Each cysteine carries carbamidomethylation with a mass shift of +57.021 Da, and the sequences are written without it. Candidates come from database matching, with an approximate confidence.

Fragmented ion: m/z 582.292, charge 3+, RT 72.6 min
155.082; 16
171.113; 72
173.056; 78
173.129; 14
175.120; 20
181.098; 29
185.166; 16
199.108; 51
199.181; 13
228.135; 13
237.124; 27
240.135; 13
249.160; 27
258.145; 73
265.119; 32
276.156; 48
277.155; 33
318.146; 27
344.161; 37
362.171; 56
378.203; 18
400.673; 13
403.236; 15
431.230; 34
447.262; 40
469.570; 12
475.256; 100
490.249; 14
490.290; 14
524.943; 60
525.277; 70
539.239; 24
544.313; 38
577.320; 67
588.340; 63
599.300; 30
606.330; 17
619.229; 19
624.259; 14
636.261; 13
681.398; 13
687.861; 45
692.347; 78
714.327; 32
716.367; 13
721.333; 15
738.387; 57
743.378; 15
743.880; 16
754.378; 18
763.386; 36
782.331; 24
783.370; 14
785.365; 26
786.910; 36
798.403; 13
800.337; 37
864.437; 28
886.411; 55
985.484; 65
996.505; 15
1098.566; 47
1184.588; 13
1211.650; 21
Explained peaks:
y2+ 276.156
y4+ 490.290
y5+ 577.320
y6+ 714.327
y7+ 785.365
y8+ 886.411
y9+ 985.484
y10+ 1098.566
y11+ 1211.650
y11++ 606.330
y12++ 687.861
y13++ 738.387
y14++ 786.910
y14+++ 524.943
b2+ 173.056
y2-H2O+ 258.145
int. PTY-H2O 344.161
int. PTY 362.171
int. TYL 378.203
int. PTYL 475.256
int. PTYLI 588.340
y14+++ M+1 525.277
First choice: GDPTYLIVTADSTIEK plus a sodium ion in place of a proton (+21.982 Da), site not determined
Assignment confidence: 90%
From protein: Cytochrome b6-f complex iron-sulfur subunit, chloroplastic (petC, P49728)
Precursor neutral mass: 1743.854 Da

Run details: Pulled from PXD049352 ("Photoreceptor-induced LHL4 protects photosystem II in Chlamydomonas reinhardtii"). The biological material was derived from Chlamydomonas reinhardtii. Proteolysis was carried out with trypsin. The data come from Orbitrap Exploris 480.